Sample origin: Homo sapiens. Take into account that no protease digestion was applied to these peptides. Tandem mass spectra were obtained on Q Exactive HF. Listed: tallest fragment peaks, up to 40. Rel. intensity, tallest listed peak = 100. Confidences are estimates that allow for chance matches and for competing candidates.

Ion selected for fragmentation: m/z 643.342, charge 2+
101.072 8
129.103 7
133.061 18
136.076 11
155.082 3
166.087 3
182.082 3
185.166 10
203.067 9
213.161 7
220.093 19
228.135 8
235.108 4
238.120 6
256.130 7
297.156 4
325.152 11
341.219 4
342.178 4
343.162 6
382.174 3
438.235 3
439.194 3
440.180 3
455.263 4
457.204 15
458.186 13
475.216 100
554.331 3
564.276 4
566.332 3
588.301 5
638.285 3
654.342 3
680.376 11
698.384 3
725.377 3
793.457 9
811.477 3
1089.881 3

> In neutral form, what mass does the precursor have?
A neutral mass of 1284.669 Da follows from (m/z − 1.00728) × 2.

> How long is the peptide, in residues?
The peptide has 14 residues.

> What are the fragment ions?
  101.072 immonium Q
  133.061 y1+
  155.082 internal PG
  185.166 a2+
  203.067 y2-NH3+
  213.161 b2+
  220.093 y2+
  228.135 internal VQ
  238.120 internal PGT-H2O
  256.130 internal PGT
  341.219 b3+
  342.178 internal VQGG
  343.162 internal PGTS
  438.235 b5-NH3+
  455.263 b5+
  457.204 y5-H2O+
  458.186 y5-NH3+
  475.216 y5+
  554.331 b6+
  588.301 y6+
  680.376 b8-H2O+
  698.384 b8+
  793.457 b9-H2O+
  811.477 b9+

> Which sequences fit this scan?
LVQGGVGSLPGTSN - 99%

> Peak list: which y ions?
y1, y2, y5 and y6.

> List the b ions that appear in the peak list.
b2, b3, b5, b6, b8 and b9.

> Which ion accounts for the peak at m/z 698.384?
At m/z 698.384 the ion is b8+, which denotes the first 8 residues (LVQGGVGS), charge 1+.

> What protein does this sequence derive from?
Lamina-associated polypeptide 2, isoform alpha (TMPO, P42166), residues 385 to 398.